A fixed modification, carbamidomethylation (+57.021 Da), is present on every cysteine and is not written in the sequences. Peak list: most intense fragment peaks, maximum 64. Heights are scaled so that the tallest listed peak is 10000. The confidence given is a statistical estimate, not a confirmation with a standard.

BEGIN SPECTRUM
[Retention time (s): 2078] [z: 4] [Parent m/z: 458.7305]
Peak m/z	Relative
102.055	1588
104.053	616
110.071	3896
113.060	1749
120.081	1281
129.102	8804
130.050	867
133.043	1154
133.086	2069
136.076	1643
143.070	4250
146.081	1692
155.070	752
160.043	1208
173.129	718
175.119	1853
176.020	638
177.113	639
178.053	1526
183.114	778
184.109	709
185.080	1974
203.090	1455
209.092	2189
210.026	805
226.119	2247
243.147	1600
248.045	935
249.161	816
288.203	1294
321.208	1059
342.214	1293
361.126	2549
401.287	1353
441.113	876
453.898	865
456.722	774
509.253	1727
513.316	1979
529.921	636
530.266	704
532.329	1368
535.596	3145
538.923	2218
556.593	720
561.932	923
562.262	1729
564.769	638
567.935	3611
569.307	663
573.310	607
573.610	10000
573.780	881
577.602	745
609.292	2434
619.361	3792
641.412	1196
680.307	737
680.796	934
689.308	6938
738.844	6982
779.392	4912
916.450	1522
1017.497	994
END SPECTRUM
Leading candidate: LNKVCAETHCSMLLR
P(correct): 99%
PTMs: only the fixed ones
Chemical formula: C75H130N24O23S3
Theoretical neutral mass: 1830.8903 Da
Precursor mass error: +1.4 ppm
Share of listed intensity explained: 50%
Cleavages seen: 14 of 14
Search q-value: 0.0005
Source protein: Mucin-6 (MUC6, Q6W4X9)
Residues: 583-597
Protein's organism: Homo sapiens
Order not shown by the fragments: none
Fragment assignments: 102.055 is imm(E), 104.053 is imm(M), 110.071 is imm(H), 133.043 is imm(C(cam)), 175.119 is y1, 243.147 is int(NK), 288.203 is y2, 342.214 is int(NKV), 401.287 is y3, 509.253 is y8++, 532.329 is y4, 535.596 is y13+++, 564.769 is y9-H2O++, 573.610 is y14+++, 573.780 is y9++, 609.292 is y10++, 619.361 is y5, 680.307 is y11-H2O++, 680.796 is y11-NH3++, 689.308 is y11++, 738.844 is y12++, 779.392 is y6, 916.450 is b8, 1017.497 is y8

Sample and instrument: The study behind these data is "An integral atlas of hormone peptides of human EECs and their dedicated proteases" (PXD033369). Sample origin: Homo sapiens. The sample: genotype: wild type. The spectra come from peptides that were not subjected to protease digestion. Run on Orbitrap Exploris 480.